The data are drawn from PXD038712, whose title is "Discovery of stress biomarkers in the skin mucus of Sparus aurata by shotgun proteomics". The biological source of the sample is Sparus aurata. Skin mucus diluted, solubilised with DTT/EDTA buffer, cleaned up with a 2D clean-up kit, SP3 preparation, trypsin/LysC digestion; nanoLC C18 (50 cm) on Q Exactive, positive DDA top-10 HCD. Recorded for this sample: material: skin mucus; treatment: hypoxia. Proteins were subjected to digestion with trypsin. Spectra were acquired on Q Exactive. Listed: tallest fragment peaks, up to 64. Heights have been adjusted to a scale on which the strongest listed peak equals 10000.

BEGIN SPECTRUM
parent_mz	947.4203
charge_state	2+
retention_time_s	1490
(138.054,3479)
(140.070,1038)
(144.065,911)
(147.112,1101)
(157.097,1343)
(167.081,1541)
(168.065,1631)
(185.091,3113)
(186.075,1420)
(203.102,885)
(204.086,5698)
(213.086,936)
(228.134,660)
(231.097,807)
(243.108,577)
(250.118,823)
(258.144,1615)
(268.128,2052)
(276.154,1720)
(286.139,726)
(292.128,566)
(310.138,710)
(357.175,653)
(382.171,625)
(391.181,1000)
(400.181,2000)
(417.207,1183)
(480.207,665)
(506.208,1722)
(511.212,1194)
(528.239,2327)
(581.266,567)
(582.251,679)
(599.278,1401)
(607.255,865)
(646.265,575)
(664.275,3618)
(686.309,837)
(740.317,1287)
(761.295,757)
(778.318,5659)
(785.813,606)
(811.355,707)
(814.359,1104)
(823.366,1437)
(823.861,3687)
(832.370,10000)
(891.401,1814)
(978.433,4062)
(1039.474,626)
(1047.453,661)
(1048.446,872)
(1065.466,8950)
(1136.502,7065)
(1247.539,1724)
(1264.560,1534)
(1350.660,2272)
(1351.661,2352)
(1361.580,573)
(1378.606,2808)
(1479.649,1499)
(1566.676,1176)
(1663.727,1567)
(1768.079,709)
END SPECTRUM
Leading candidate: ETPSTNQASSINGTDDEK
Reliability: 99%
Modifications: none; Error: +1.3 ppm; Intensity explained: 74%; Bond coverage: 16 of 17; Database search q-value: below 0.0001; Protein: Homer scaffold protein 2 (HOMER2, A0A671Y710); Organism: Sparus aurata; Measured neutral mass: 1892.826 Da
What each peak is:
| m/z | ion |
|---|---|
| 832.37 | y16(2+) |
| 1065.47 | y10 |
| 1136.50 | y11 |
| 778.32 | y7 |
| 978.43 | y9 |
| 823.86 | y16-NH3(2+) |
| 664.28 | y6 |
| 185.09 | int PS |
| 1378.61 | y13 |
| 528.24 | int PSTNQ |
| 268.13 | int TPS-H2O |
| 400.18 | int PSTN |
| 891.40 | y8 |
| 1247.54 | y12-NH3 |
| 506.21 | y4 |
| 276.15 | y2 |
| 258.14 | y2-H2O |
| 1663.73 | y16 |
| 167.08 | int PS-H2O |
| 1264.56 | y12 |
| 1479.65 | y14 |
| 823.37 | y16-H2O(2+) |
| 599.28 | int PSTNQA |
| 157.10 | int PS-CO |
| 1566.68 | y15 |
| 147.11 | y1 |
| 391.18 | y3 |
| 213.09 | b2-H2O |
| 203.10 | a2 |
| 1048.45 | y10-NH3 |
| 607.26 | y5 |
| 231.10 | b2 |
| 761.30 | y7-NH3 |
| 286.14 | int TPS |
| 310.14 | b3-H2O |
| 811.36 | b8-H2O |
| 1047.45 | y10-H2O |
| 228.13 | int IN |
| 243.11 | int NQ |
| 646.27 | y6-H2O |
| 1361.58 | y13-NH3 |